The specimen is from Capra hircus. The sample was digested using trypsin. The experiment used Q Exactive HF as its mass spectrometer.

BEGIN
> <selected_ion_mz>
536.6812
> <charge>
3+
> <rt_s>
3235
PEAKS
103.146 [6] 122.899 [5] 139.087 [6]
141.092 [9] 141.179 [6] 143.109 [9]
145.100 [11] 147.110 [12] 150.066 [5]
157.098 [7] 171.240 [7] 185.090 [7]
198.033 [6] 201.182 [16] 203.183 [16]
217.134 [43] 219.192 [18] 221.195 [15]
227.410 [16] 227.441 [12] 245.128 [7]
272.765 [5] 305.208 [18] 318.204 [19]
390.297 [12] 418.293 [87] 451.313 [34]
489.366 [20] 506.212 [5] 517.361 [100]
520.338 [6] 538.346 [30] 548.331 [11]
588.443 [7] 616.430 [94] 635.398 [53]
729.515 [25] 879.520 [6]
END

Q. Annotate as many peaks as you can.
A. internal PS 185.090; internal PF-28 217.134; internal PF 245.128; whole tag 305.208; y3(2+) 318.204; a1 390.297; b1 418.293; y1 451.313; a2 489.366; b2 517.361; y2-18 520.338; y2 538.346; b3 616.430; y3 635.398; b4 729.515; y5 879.520

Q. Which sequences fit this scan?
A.
1. [+304.2054]-LVVLPFPSK[+304.2054], 0.99

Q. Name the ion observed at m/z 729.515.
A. At m/z 729.515: b4, corresponding to the first 4 residues (LVVL), charge 1+.

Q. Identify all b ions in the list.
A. b1, b2, b3 and b4.